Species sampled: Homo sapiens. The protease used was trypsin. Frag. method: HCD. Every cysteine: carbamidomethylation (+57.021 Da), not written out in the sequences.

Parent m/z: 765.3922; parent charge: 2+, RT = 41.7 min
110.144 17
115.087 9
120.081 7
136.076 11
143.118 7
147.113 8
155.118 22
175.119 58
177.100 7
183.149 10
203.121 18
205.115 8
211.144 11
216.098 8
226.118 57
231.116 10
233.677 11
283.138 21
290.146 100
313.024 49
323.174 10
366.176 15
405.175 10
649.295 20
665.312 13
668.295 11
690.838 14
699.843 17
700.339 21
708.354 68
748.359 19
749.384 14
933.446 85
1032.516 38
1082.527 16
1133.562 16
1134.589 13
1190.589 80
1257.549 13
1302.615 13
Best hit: IPQGTVGQVMLDDR as its M+1 isotope
Confidence: fairly high
Molecular formula: C64H109N19O22S; Calculated monoisotopic mass: 1527.7715 Da; Intensity explained: 69%; Organism: Homo sapiens; Observed mass: 1528.770 Da (M+1 peak); Stretches of unproven order: G7-Q8, M10-L11
Annotation: y1 175.119, a2 183.149, int(VM-28) 203.121, b2 211.144, int(PQ) 226.118, int(VM) 231.116, int(PQG) 283.138, y2 290.146, y3 405.175, y5 649.295, y13-17(2+) 699.843, y13-17(2+) iso1 700.339, y13(2+) 708.354, y6 748.359, y8 933.446, y9 1032.516, y10 1133.562, y11 1190.589